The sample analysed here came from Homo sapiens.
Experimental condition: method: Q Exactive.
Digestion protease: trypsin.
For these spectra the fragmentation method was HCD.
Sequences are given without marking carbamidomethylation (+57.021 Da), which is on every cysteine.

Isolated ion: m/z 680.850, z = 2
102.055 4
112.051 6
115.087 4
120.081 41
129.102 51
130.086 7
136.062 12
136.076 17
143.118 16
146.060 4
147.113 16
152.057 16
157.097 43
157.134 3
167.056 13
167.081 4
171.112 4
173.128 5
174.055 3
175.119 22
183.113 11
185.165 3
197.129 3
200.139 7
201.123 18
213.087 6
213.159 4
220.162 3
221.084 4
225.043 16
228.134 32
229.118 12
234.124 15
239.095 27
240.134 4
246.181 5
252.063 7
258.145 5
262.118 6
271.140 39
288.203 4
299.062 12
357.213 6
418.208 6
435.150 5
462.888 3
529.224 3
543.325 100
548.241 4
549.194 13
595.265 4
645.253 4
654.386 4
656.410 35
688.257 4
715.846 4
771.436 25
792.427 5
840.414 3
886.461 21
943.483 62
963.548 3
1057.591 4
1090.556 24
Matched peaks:
y1 +R 175.119
y2 +L 288.203
y5 +PSA 543.325
y6 +I 656.410
y7 +D 771.436
y8 +D 886.461
y9 +G 943.483
y10 +F 1090.556
b1 +[Carbamyl]-L 157.097
b2 +N 271.140
b3 +F 418.208
b6-NH3 688.257
a1 129.102
DI-CO internal 201.123
DI internal 229.118
NF-CO internal 234.124
NF internal 262.118
FGDD internal 435.150
imm(F) 120.081
Candidates:
- [Carbamyl]-LNFGDDIPSALR	secure
Modified residues: carbamylation on the N-terminus | Matched intensity: 61%